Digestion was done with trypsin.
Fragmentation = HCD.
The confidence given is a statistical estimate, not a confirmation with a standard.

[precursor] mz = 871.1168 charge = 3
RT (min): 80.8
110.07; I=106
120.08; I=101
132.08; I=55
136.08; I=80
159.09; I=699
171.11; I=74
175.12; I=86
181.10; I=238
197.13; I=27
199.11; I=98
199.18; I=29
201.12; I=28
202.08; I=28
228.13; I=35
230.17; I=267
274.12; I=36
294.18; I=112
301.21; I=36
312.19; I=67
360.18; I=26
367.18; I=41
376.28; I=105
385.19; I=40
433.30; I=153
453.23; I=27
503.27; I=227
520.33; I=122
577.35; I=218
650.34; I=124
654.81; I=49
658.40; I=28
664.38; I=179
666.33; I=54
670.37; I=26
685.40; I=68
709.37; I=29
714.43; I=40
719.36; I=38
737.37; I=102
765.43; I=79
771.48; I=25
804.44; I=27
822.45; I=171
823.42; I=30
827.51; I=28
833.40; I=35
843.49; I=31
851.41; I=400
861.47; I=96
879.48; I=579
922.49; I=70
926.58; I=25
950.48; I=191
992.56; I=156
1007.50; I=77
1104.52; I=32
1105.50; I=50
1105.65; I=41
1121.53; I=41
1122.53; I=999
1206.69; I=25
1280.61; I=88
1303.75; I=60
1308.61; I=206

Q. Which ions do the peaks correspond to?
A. 120.08 -> immonium F, 159.09 -> immonium W, 171.11 -> int. IG, 181.10 -> int. PT-H2O, 199.11 -> int. PT, 202.08 -> int. SN, 228.13 -> int. IGG, 230.17 -> cleaved tag, 294.18 -> int. PTL-H2O, 301.21 -> b1, 312.19 -> int. PTL, 367.18 -> int. WPT-H2O, 376.28 -> y1, 385.19 -> int. WPT, 433.30 -> y2, 503.27 -> b3, 520.33 -> y3, 577.35 -> y4, 650.34 -> b4, 664.38 -> y5, 709.37 -> a5, 719.36 -> b5-H2O, 737.37 -> b5, 765.43 -> y6, 804.44 -> y7-H2O, 822.45 -> y7, 823.42 -> a6, 833.40 -> b6-H2O, 851.41 -> b6, 861.47 -> y8-H2O, 879.48 -> y8, 922.49 -> a7, 950.48 -> b7, 992.56 -> y9, 1007.50 -> b8, 1104.52 -> b9-H2O, 1105.50 -> b9-NH3, 1105.65 -> y10, 1122.53 -> b9, 1206.69 -> y11, 1280.61 -> a10, 1303.75 -> y12, 1308.61 -> b10

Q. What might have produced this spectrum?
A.
#1 (+229.16)-ASDFSNVGDWPTLIGGTSGSGK(+229.16) (secure, 99%)

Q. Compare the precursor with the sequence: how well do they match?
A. By calculation the m/z is 871.1183, which means an error of -1.7 ppm.

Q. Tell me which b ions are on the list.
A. b1, b3, b4, b5, b6, b7, b8, b9 and b10.

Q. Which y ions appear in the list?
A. y1, y2, y3, y4, y5, y6, y7, y8, y9, y10, y11 and y12.

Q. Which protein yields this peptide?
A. La-related protein 1 (larp, Q9VAW5), residues 404 to 425.